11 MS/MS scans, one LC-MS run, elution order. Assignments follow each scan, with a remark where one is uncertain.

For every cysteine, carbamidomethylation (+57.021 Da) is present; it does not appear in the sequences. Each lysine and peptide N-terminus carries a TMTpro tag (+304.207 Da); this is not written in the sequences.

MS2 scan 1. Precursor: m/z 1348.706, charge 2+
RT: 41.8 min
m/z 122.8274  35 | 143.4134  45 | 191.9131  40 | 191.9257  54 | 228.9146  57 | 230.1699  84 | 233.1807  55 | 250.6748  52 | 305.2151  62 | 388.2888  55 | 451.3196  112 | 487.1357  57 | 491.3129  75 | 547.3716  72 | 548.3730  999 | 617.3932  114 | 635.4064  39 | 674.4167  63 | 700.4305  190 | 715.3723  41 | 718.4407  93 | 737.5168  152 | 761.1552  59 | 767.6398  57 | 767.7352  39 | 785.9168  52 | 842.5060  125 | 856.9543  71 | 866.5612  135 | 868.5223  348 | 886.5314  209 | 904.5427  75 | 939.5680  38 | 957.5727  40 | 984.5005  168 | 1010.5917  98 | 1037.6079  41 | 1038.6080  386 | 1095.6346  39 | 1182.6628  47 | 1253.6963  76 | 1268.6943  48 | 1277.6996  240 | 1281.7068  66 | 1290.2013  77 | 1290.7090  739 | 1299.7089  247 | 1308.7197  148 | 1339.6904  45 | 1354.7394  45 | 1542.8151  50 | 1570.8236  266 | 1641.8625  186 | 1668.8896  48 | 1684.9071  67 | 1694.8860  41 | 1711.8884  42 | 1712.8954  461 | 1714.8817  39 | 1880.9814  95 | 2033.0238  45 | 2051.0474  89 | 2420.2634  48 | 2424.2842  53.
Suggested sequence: KEGDGSATTDAAPATS(+79.97)PK
P(correct): 98%
PTMs: phosphorylation on S16 | Neutral mass: 2695.397 Da | Order not fixed by the main ion series: G3-D4, T9-D10, P13-A14
Peak assignments:
* 305.22 = tag ion
* 451.32 = y1
* 548.37 = y2
* 617.39 = y3-H3PO4
* 715.37 = y3
* 718.44 = y4-H3PO4
* 737.52 = b1
* 785.92 = b10(2+)
* 856.95 = b12(2+)
* 866.56 = b2
* 886.53 = y6-H3PO4
* 957.57 = y7-H3PO4
* 984.50 = y6
* 1038.61 = b4
* 1095.63 = b5
* 1182.66 = b6
* 1253.70 = b7
* 1299.71 = p-H3PO4(2+)
* 1339.69 = p-H2O(2+)
* 1354.74 = b8
* 1570.82 = b10
* 1641.86 = b11
* 1684.91 = a12
* 1694.89 = b12-H2O
* 1712.90 = b12
* 1880.98 = b14
* 2051.05 = b16-H3PO4

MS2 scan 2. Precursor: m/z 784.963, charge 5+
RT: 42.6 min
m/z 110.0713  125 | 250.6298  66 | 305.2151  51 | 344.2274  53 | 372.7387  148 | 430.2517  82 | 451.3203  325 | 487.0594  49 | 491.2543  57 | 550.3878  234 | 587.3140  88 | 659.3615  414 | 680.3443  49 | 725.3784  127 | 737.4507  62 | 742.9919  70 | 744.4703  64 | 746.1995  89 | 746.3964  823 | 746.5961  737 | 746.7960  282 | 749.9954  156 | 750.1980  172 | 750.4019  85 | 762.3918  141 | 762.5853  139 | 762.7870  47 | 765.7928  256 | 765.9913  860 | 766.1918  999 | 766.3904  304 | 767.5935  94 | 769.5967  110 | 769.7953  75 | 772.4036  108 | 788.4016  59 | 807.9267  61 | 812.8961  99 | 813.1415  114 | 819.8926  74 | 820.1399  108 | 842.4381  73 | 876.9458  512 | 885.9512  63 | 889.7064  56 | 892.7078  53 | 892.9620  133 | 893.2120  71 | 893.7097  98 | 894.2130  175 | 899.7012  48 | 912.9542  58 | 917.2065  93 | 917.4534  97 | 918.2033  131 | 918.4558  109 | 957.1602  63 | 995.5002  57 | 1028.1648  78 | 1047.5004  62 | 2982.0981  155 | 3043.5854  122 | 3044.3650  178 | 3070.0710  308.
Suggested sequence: unknown
Neutral mass: 3919.779 Da

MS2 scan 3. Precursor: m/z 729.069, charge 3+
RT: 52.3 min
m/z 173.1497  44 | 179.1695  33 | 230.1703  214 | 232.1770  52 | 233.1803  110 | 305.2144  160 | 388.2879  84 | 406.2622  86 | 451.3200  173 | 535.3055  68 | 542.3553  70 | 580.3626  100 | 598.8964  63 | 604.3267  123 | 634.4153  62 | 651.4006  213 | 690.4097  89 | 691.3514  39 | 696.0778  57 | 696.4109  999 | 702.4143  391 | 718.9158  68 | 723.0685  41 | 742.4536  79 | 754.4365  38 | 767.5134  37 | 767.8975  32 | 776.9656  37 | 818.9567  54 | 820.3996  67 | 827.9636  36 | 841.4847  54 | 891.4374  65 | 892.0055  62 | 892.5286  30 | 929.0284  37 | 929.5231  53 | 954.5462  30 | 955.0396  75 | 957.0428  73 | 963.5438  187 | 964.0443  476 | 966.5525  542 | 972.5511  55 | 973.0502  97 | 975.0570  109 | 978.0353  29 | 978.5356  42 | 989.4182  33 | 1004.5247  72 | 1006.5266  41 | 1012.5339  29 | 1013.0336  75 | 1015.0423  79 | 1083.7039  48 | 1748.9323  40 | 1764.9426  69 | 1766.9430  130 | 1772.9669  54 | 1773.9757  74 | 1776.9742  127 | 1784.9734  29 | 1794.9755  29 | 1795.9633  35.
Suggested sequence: TES(+79.97)SEALKAEK
P(correct): 95%
PTMs: phosphorylation on S3 | Neutral mass: 2184.185 Da | Order not fixed by the main ion series: S4-E5
Peak assignments:
* 305.21 = tag ion
* 406.26 = b1
* 451.32 = y1
* 535.31 = b2
* 542.36 = y4(2+)
* 580.36 = y2
* 598.90 = y5(2+)
* 604.33 = b3-H3PO4
* 634.42 = y6(2+)
* 651.40 = y3
* 696.41 = p-H3PO4(3+)
* 718.92 = b8-H3PO4(2+)
* 723.07 = p-H2O(3+)
* 742.45 = y8(2+)
* 754.44 = b9-H3PO4(2+)
* 767.90 = b8(2+)
* 776.97 = y9-H3PO4(2+)
* 818.96 = b10-H3PO4(2+)
* 820.40 = b5-H3PO4
* 841.48 = y10-H3PO4(2+)
* 891.44 = b6-H3PO4
* 989.42 = b6
* 1004.52 = b7-H3PO4
* 1083.70 = y4

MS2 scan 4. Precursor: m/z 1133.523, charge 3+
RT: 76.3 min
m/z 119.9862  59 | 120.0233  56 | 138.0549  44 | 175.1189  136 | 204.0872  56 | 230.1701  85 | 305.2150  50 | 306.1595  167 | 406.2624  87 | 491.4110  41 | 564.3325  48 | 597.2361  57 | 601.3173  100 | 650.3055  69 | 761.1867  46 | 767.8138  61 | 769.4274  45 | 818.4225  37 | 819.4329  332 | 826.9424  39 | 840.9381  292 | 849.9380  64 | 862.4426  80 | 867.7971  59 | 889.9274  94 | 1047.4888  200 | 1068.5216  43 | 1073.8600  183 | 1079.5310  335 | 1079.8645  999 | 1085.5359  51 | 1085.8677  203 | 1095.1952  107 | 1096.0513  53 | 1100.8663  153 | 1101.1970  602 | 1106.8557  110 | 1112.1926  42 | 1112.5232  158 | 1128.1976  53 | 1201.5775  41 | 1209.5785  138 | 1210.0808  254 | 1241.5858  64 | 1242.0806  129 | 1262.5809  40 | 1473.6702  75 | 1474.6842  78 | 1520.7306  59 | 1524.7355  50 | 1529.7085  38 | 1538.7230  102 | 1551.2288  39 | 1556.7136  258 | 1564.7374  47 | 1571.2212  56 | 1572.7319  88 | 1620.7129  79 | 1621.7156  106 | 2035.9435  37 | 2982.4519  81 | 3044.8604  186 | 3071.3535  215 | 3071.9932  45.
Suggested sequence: TGTWS(+79.97)PERGPPIDM(+15.99)PNSQPNSQSVEMR
P(correct): 90%
PTMs: phosphorylation on S5 and oxidation on M14 | Neutral mass: 3397.547 Da | Order not fixed by the main ion series: G2-T3, W4-S5, P6-R8, G9-D13, P15-N16, S17-Q18, P19-E25
Peak assignments:
* 175.12 = y1
* 305.22 = tag ion
* 306.16 = y2
* 406.26 = b1
* 564.33 = b3
* 601.32 = b8-H3PO4(2+)
* 650.31 = b8(2+)
* 819.43 = b5-H3PO4
* 840.94 = b13-H3PO4(2+)
* 889.93 = b13(2+)
* 1047.49 = y9
* 1100.87 = p-H3PO4(3+)
* 1112.19 = p-CH4SO(3+)
* 1112.52 = p-CH4SO(3+) isotope
* 1209.58 = y22-CH4SO(2+)
* 1210.08 = y22-CH4SO(2+) isotope
* 1241.59 = y22(2+)
* 1242.08 = y22(2+) isotope
* 1262.58 = y11
* 1473.67 = y13
* 1474.68 = y13 isotope
* 1556.71 = y14-CH4SO
* 1620.71 = y14
* 1621.72 = y14 isotope
* 2035.94 = y19-CH4SO

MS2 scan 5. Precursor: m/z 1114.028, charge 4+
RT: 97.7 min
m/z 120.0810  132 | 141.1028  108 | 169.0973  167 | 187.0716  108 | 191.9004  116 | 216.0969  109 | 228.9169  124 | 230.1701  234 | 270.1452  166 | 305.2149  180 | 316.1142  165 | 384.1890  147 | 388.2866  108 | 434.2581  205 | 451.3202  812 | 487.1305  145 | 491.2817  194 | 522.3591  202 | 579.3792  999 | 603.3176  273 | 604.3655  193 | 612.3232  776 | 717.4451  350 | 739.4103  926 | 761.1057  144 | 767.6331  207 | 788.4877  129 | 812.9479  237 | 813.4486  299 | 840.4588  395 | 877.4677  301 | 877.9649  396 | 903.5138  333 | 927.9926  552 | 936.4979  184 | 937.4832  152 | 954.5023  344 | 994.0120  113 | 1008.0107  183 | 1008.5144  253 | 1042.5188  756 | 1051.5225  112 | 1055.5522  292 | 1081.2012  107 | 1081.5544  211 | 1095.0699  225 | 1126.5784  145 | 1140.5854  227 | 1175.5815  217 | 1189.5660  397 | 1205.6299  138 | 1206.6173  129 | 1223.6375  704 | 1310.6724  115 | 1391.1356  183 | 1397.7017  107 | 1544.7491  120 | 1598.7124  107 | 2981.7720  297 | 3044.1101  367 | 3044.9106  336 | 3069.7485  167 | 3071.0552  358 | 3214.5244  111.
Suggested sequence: EGILADCEKETCS(+79.97)PVSEGEEFSSPATNTCGAK
P(correct): 85%
Close rivals: EGILADCEKETCSPVS(+79.97)EGEEFSSPATNTCGAK (confidence 15%)
The site of the modification is ambiguous.
PTMs: phosphorylation on S13 | Neutral mass: 4452.083 Da | Order not fixed by the main ion series: C7-K9, S13-V15, S16-F21
Peak assignments (top candidate):
* 120.08 = immonium F
* 141.10 = internal PA-CO
* 169.10 = internal PA
* 187.07 = internal AD
* 216.10 = internal TN
* 270.15 = internal PAT
* 305.21 = tag ion
* 316.11 = internal EGE
* 384.19 = internal PATN
* 434.26 = b1
* 451.32 = y1
* 491.28 = b2
* 522.36 = y2
* 579.38 = y3
* 603.32 = y9-H2O(2+)
* 604.37 = b3
* 612.32 = y9(2+)
* 717.45 = b4
* 739.41 = y4
* 788.49 = b5
* 812.95 = b9(2+)
* 813.45 = b9(2+) isotope
* 840.46 = y5
* 877.47 = b10(2+)
* 877.96 = b10(2+) isotope
* 903.51 = b6
* 927.99 = b11(2+)
* 936.50 = y6-H2O
* 937.48 = y6-NH3
* 954.50 = y6
* 1008.01 = b12(2+)
* 1008.51 = b12(2+) isotope
* 1042.52 = b13-H3PO4(2+)
* 1055.55 = y7
* 1126.58 = y8
* 1140.59 = b15-H3PO4(2+)
* 1189.57 = b15(2+)
* 1205.63 = y9-H2O
* 1206.62 = y9-NH3
* 1223.64 = y9
* 1310.67 = y10
* 1397.70 = y11

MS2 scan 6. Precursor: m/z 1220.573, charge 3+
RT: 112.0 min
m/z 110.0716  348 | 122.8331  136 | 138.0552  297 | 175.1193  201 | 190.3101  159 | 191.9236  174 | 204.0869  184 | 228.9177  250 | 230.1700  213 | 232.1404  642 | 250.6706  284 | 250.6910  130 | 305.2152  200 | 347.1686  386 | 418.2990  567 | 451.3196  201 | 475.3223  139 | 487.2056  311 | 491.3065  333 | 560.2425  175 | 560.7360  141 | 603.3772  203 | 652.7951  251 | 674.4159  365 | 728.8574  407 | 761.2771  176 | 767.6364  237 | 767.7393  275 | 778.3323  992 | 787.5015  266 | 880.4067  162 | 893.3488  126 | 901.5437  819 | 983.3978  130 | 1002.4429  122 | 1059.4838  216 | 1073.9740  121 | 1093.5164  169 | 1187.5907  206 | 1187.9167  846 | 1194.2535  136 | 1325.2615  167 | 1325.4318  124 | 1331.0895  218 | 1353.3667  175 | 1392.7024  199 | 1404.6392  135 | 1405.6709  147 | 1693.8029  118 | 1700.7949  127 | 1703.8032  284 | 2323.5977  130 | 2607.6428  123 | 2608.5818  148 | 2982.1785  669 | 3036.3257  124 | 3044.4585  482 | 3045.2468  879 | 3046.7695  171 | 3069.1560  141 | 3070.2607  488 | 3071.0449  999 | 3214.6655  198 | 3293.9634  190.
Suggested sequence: LGAGALNPGS(+79.97)YASLEDTSDKMDGTASDDGR
P(correct): 70%
Close rivals: LGAGALNPGSYAS(+79.97)LEDTSDKMDGTASDDGR (confidence 20%)
The site of the modification is ambiguous.
Neutral mass: 3658.697 Da
Peak assignments (top candidate):
* 175.12 = y1
* 232.14 = y2
* 305.22 = tag ion
* 347.17 = y3
* 418.30 = b1
* 475.32 = b2
* 603.38 = b4
* 674.42 = b5
* 728.86 = y11(2+)
* 778.33 = y8
* 787.50 = b6
* 880.41 = y14(2+)
* 901.54 = b7
* 1002.44 = y16(2+)
* 1187.92 = p-H3PO4(3+)
* 1331.09 = y23-H3PO4(2+)
* 1392.70 = b22-H3PO4(2+)

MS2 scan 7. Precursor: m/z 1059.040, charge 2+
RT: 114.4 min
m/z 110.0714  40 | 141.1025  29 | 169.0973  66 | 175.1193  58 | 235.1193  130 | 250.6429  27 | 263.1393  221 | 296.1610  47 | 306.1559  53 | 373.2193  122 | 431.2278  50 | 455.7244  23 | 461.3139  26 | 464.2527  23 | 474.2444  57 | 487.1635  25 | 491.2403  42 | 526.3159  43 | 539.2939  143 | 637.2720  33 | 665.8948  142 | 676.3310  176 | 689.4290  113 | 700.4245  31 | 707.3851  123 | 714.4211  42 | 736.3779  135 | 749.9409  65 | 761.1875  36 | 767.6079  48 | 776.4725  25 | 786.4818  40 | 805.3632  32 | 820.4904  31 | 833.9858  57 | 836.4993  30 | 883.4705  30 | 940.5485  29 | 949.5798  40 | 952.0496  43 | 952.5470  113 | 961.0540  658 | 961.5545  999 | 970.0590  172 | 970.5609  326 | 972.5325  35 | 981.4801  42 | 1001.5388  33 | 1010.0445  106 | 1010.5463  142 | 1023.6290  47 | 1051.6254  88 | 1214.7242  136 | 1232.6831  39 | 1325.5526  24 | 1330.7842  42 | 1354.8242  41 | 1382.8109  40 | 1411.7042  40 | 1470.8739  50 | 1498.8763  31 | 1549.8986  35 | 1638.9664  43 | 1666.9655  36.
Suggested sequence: RIDFIPVS(+79.97)PAPS(+79.97)PTR
P(correct): 90%
PTMs: phosphorylation on S8 and phosphorylation on S12 | Neutral mass: 2116.065 Da | Order not fixed by the main ion series: I2-D3, P6-S8, P9-A10, P11-S12, P13-T14
Peak assignments:
* 175.12 = y1
* 373.22 = y3
* 461.31 = b1
* 539.29 = y5-H3PO4
* 637.27 = y5
* 689.43 = b3
* 707.39 = y7-H3PO4
* 805.36 = y7
* 836.50 = b4
* 949.58 = b5
* 1010.04 = p-H3PO4(2+)
* 1010.55 = p-H3PO4(2+) isotope
* 1214.72 = b8-H3PO4
* 1382.81 = b10-H3PO4

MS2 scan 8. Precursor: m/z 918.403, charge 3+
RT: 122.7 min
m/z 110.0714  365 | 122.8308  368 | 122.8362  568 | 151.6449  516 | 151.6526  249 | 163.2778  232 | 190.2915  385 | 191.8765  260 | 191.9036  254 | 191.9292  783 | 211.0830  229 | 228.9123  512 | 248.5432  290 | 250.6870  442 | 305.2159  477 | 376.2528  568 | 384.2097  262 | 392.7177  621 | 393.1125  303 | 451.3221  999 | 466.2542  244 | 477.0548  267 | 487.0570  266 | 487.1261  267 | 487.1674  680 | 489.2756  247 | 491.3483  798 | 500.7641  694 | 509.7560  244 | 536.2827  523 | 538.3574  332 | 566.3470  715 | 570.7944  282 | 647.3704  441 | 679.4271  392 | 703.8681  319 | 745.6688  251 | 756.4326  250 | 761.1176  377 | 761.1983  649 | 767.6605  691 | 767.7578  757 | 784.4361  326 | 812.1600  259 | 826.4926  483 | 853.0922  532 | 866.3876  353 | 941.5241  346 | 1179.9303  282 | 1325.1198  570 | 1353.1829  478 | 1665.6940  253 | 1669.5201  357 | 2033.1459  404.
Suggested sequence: APSSHFS(+79.97)ASEES(+79.97)MDFLDK
P(correct): 75%
Close rivals: APSSHFS(+79.97)AS(+79.97)EESMDFLDK (confidence 25%)
The site of the modification is ambiguous.
Neutral mass: 2752.187 Da
Peak assignments (top candidate):
* 110.07 = immonium H
* 305.22 = tag ion
* 376.25 = b1
* 392.72 = b5(2+)
* 451.32 = y1
* 466.25 = b6(2+)
* 500.76 = b7-H3PO4(2+)
* 536.28 = b8-H3PO4(2+)
* 566.35 = y2
* 647.37 = b4
* 679.43 = y3
* 756.43 = a5
* 784.44 = b5
* 826.49 = y4
* 941.52 = y5

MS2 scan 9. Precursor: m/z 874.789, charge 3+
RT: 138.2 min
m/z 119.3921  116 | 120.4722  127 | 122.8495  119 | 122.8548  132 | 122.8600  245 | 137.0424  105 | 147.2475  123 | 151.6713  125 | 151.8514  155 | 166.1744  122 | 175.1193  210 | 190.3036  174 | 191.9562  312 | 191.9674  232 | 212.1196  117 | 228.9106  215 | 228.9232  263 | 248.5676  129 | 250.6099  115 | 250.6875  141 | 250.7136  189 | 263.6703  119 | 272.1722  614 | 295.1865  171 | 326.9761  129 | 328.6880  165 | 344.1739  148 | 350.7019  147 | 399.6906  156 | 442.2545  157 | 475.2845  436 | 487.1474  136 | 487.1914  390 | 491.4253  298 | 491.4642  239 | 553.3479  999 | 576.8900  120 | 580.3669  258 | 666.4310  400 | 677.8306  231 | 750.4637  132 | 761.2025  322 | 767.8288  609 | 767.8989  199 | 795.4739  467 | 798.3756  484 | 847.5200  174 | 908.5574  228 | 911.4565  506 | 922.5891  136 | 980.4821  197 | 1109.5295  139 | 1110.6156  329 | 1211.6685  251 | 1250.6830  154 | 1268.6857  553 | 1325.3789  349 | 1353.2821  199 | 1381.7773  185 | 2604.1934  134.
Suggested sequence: TS(+79.97)PQLSENLGTSDLELPAIPR
P(correct): 90%
Close rivals: T(+79.97)SPQLSENLGTSDLELPAIPR (confidence 5%)
The site of the modification is ambiguous.
PTMs: phosphorylation on S2 | Neutral mass: 2621.345 Da | Order not fixed by the main ion series: T1-Q4, S6-N8, S12-D13, P17-I19
Peak assignments (top candidate):
* 175.12 = y1
* 272.17 = y2
* 475.28 = b2-H3PO4
* 553.35 = y5
* 666.43 = y6
* 795.47 = y7
* 798.38 = b4
* 908.56 = y8
* 911.46 = b5
* 980.48 = b6-H2O
* 1109.53 = b7-H2O
* 1110.62 = y10
* 1211.67 = y11
* 1250.68 = y12-H2O
* 1268.69 = y12
* 1381.78 = y13

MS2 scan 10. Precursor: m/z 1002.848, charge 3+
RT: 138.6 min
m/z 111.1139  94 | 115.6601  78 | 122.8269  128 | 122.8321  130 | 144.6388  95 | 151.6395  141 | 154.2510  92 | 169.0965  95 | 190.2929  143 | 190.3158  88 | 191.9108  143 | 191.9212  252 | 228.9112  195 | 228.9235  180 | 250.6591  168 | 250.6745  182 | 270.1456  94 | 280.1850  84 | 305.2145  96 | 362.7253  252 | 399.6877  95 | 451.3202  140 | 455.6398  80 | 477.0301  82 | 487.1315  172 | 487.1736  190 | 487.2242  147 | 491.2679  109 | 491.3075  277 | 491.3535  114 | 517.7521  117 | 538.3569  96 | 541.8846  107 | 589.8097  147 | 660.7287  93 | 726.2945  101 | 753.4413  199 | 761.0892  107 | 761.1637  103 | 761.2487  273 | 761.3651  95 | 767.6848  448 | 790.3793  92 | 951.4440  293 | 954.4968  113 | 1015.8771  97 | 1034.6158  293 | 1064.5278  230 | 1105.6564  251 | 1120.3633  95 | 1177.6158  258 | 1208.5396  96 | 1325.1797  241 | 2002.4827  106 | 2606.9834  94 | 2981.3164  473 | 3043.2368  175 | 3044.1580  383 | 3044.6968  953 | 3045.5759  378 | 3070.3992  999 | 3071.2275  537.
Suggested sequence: EQEEMLLM(+15.99)SS(+79.97)PLIAPAITNSK
P(correct): 70%
Close rivals: EQEEMLLM(+15.99)S(+79.97)SPLIAPAITNSK (confidence 15%)
The site of the modification is ambiguous.
Neutral mass: 3005.522 Da
Peak assignments (top candidate):
* 305.21 = tag ion
* 451.32 = y1
* 538.36 = y2
* 753.44 = y4
* 951.44 = b5
* 1034.62 = y7
* 1064.53 = b6
* 1105.66 = y8
* 1177.62 = b7

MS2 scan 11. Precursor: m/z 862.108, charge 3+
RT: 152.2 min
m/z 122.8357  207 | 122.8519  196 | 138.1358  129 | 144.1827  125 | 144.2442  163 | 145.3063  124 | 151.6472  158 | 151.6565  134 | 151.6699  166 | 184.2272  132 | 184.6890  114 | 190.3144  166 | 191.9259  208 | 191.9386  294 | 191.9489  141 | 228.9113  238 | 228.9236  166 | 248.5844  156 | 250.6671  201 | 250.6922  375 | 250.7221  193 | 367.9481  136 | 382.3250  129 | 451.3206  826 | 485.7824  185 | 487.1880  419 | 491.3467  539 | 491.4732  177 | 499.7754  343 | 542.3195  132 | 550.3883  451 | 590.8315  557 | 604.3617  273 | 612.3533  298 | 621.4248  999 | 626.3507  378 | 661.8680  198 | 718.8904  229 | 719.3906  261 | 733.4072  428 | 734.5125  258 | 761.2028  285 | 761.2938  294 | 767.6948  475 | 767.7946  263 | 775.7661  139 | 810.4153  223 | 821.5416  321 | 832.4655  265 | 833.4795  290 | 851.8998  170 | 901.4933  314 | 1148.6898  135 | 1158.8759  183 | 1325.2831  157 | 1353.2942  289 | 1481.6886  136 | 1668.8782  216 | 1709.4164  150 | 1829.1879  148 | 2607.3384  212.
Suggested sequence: EVAEVS(+79.97)PLS(+79.97)AANMSIAVK
P(correct): 99%
PTMs: phosphorylation on S6 and phosphorylation on S9 | Neutral mass: 2583.302 Da | Order not fixed by the main ion series: E1-A3, S6-M13
Peak assignments:
* 451.32 = y1
* 550.39 = y2
* 604.36 = b3
* 621.42 = y3
* 733.41 = b4
* 734.51 = y4
* 821.54 = y5
* 832.47 = b5
* 901.49 = b6-H3PO4

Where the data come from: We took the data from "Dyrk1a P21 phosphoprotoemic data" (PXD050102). The biological material was derived from Mus musculus. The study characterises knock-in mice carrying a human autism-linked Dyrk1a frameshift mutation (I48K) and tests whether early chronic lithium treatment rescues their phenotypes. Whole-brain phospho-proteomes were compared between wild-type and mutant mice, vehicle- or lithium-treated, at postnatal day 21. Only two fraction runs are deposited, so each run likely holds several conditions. Sample conditions: material: whole brain; time: postnatal day 21; extract: phosphopeptide immunoaffinity enrichment. The proteins were cleaved with trypsin. Mass spectrometer Orbitrap Fusion, fragmentation HCD.